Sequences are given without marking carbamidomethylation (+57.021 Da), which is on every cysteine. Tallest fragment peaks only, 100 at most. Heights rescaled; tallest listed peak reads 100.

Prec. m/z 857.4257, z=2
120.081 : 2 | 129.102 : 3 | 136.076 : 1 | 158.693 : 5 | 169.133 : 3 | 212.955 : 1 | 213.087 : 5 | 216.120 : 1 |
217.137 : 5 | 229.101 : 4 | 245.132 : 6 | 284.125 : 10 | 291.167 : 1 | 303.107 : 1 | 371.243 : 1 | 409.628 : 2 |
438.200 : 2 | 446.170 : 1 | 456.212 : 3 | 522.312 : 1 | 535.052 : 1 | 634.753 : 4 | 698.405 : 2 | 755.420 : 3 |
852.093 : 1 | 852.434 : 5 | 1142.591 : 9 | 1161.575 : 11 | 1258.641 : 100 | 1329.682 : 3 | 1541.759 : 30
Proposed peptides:
- ATPDAPPADLQDFLSR (probable)
Explained intensity: 73%; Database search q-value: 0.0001; Protein: DnaJ homolog subfamily C member 14 (DNAJC14, Q6Y2X3); Protein positions: 634-649; Residues the ladder does not order: A1-T2, P3-D4, P7-D12, F13-R16
Peak labels:
120.081 immonium F
213.087 int PD
284.125 int PDA
438.200 b5-H2O
456.212 b5
522.312 y4
1161.575 y10
1258.641 y11
1329.682 y12
1541.759 y14

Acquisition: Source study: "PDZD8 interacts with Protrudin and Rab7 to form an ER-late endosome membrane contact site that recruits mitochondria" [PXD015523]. The origin of the sample is Homo sapiens. Digestion protease: trypsin. The instrument in this experiment was Q Exactive Plus. Peaks come from MaxQuant's processed lists, in which most multiply charged fragments are given as 1+.